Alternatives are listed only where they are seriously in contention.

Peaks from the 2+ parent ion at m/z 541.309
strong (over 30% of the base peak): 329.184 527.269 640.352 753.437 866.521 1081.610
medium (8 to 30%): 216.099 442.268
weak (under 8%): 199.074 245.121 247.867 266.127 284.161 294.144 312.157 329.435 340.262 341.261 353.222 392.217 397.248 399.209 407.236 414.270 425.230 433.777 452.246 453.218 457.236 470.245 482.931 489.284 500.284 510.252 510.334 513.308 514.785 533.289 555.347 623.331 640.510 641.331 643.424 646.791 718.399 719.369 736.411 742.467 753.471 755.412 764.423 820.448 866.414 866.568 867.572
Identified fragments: 399.209 y3, 470.245 y4, 527.269 y5, 640.352 y6, 753.437 y7, 866.521 y8, 216.099 b2, 329.184 b3, 442.268 b4, 555.347 b5, 245.121 y2-NH3, 453.218 y4-NH3, 623.331 y6-NH3, 736.411 y7-NH3, 489.284 y9-NH3 2+, 199.074 b2-NH3, 312.157 b3-NH3, 414.270 a4, 1081.610 parent, 266.127 int(GAH), 340.262 int(IIL)
Call: SQIILGAHSR - 0.99
Modifications: none
Share of listed intensity explained: 87%
Bond coverage: 6 of 9
Precursor neutral mass: 1080.603 Da

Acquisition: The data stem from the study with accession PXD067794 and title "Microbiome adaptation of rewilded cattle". Sample origin: Bos taurus. Experimental condition: material: feces; setting: rewilded free-ranging herd, forest and coastal foraging; extract: microbial cell protein, in-gel tryptic digest. Protease: trypsin. What were the spectra measured on? timsTOF Pro.